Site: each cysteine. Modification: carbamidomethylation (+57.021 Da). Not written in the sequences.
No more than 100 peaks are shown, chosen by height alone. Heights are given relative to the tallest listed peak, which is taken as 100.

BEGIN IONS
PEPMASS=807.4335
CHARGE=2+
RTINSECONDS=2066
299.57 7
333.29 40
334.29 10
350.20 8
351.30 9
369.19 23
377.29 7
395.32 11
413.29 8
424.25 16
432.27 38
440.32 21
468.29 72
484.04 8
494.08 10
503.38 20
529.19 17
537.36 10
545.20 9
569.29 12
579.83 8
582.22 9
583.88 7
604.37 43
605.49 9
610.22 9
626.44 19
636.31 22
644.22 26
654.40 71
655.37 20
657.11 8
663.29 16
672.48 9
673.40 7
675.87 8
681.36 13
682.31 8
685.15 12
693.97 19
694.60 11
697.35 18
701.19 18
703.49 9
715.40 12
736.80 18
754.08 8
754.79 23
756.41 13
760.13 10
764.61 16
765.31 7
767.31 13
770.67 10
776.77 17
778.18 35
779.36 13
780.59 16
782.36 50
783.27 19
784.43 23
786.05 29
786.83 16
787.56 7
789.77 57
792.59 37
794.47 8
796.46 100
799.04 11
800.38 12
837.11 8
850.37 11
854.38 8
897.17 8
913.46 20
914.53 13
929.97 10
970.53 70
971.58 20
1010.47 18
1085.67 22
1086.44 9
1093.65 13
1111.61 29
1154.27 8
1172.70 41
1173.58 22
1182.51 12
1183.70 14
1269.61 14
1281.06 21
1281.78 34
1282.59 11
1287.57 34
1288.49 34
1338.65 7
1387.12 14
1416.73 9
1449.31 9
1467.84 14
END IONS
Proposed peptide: GAVVDSDGIPVTAVWK (high, 99%)
Mods: none; Molecular formula: C73H116N18O23; Monoisotopic mass: 1612.8461 Da; Mass error: +3.9 ppm; Matched intensity: 42%; Backbone bonds with an ion: 12 of 15; Measured neutral mass: 1612.852 Da
What each peak is: 333.29 y2 | 424.25 b5-18 | 432.27 y3 | 503.38 y4 | 529.19 b6 | 604.37 y5 | 605.49 y5 13C | 626.44 b7-18 | 644.22 b7 | 693.97 y13(2+) | 701.19 b8 | 703.49 y6 | 796.46 b9-18 | 800.38 y7 | 913.46 y8 | 914.53 y8 13C | 970.53 y9 | 971.58 y9 13C | 1010.47 b11 | 1085.67 y10 | 1093.65 b12-18 | 1111.61 b12 | 1172.70 y11 | 1173.58 y11 13C | 1182.51 b13 | 1281.78 b14 | 1282.59 b14 13C | 1287.57 y12 | 1288.49 y12 13C | 1467.84 b15 or y14-18

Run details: This one is from Trypanosoma brucei. The sample: material: cell lysate; treatment: affinity pull-down with TbUMSBP2 bait; extract: high-salt eluate, SDS-PAGE gel band, tryptic digest. enzyme=trypsin. Acquired on LTQ Orbitrap with CID. Fragment masses are of low resolution, good to about 0.5 m/z.